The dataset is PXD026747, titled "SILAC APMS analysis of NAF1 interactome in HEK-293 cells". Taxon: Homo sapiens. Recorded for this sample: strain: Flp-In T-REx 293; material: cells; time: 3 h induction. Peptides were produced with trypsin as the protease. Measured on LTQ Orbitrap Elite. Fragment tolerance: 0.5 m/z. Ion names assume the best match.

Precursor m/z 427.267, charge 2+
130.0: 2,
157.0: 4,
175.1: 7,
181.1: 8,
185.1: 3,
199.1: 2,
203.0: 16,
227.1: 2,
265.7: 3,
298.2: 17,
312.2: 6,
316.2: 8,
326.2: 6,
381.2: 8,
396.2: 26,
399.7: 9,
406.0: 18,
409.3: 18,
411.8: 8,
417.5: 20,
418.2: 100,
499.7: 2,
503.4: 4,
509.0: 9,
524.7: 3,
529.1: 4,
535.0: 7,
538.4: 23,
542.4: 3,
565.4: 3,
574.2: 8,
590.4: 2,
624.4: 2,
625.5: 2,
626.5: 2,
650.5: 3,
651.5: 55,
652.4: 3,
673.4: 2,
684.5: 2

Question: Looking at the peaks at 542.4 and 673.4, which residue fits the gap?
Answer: The gap equals 131.0 and corresponds to methionine (M), which has a residue mass of 131.0.

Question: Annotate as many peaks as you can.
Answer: y1 +R(+6) at 181.1 | y2 +M at 312.2 | y4 +II at 538.4 | y5 +L at 651.5 | y5²⁺ at 326.2 | b2 +TT at 203.0 | b3 +L at 316.2 | b5 +II at 542.4 | b6 +M at 673.4 | b2-H2O at 185.1 | b3-H2O at 298.2 | a2 at 175.1 | p-H2O²⁺ at 418.2 | y5 iso1 at 652.4

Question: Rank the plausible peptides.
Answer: TTLIIMR(+6) (0.95)